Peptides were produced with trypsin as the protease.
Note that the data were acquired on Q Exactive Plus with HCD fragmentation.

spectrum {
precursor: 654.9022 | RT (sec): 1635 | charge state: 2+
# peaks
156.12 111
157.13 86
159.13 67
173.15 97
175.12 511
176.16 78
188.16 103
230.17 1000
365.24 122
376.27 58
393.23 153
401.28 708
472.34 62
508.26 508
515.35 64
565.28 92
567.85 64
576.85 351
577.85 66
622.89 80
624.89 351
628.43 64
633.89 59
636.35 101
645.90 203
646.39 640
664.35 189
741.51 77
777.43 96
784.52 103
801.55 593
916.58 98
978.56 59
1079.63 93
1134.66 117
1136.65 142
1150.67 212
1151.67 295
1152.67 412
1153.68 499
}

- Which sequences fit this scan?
  [TMT6plex]-YDGVIK[TMT6plex]R [99%]

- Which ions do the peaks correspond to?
  175.12 y1, 230.17 tag ion, 365.24 a1, 393.23 b1, 401.28 y5^2, 508.26 b2, 515.35 y2-17, 565.28 b3, 567.85 b6^2, 628.43 y3-17, 636.35 a4, 645.90 parent-18^2, 646.39 parent-17^2, 664.35 b4, 777.43 b5, 784.52 y5-17, 801.55 y5, 916.58 y6

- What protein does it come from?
  Lipoamide acyltransferase component of branched-chain alpha-keto acid dehydrogenase complex, mitochondrial (Dbt, P53395), residues 114 to 120.